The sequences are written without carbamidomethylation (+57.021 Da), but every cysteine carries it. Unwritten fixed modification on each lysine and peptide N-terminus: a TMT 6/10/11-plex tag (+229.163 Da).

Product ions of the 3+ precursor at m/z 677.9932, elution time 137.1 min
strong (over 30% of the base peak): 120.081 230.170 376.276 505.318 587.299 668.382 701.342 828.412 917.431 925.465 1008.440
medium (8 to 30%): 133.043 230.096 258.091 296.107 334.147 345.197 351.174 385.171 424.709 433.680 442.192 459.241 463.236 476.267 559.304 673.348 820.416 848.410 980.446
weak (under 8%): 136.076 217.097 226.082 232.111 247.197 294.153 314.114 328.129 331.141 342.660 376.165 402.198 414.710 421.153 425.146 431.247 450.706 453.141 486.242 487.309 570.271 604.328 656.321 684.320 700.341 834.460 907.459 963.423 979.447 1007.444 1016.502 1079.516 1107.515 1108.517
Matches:
* DNQNFCVPCYEK	very strong
Mods: only the fixed ones
Molecular formula: C82[13C]8H136N20[15N]2O27S2
Precursor mass error: -0.9 ppm
Matched intensity: 78%
Cleavages seen: 11 of 11
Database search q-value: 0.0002
From protein: Four and a half LIM domains protein 2 (FHL2, Q14192)
Protein's organism: Homo sapiens
Measured neutral mass: 2030.958 Da
Residues the ladder does not order: none
Marked peaks: 376.276 -> y1+ | 505.318 -> y2+ | 668.382 -> y3+ | 828.412 -> y4+ | 414.710 -> y4++ | 925.465 -> y5+ | 463.236 -> y5++ | 345.197 -> b1+ | 459.241 -> b2+ | 587.299 -> b3+ | 701.342 -> b4+ | 848.410 -> b5+ | 1008.440 -> b6+ | 1107.515 -> b7+ | 487.309 -> y2-H2O+ | 907.459 -> y5-H2O+ | 570.271 -> b3-NH3+ | 684.320 -> b4-NH3+ | 431.247 -> a2+ | 559.304 -> a3+ | 673.348 -> a4+ | 820.416 -> a5+ | 980.446 -> a6+ | 1079.516 -> a7+ | 230.096 -> internal-PC-CO | 258.091 -> internal-PC | 421.153 -> internal-PCY | 453.141 -> internal-CYE | 120.081 -> F immonium | 133.043 -> C(cam) immonium | 136.076 -> Y immonium | 230.170 -> tag ion | 1108.517 -> b7+ iso1

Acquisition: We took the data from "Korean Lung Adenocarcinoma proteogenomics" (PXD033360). The sample under study is from Homo sapiens. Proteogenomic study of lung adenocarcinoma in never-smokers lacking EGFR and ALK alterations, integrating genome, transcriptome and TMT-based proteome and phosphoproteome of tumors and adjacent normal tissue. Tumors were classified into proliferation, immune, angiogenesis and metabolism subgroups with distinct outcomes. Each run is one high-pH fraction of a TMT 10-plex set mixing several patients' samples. Sample conditions: material: lung tissue; clinical group: never-smoker lung adenocarcinoma without EGFR or ALK alteration; extract: tryptic peptides, high-pH reversed-phase fraction, global proteome; fraction: 9. The digesting enzyme was trypsin. Instrument: Q Exactive (fragmentation by HCD).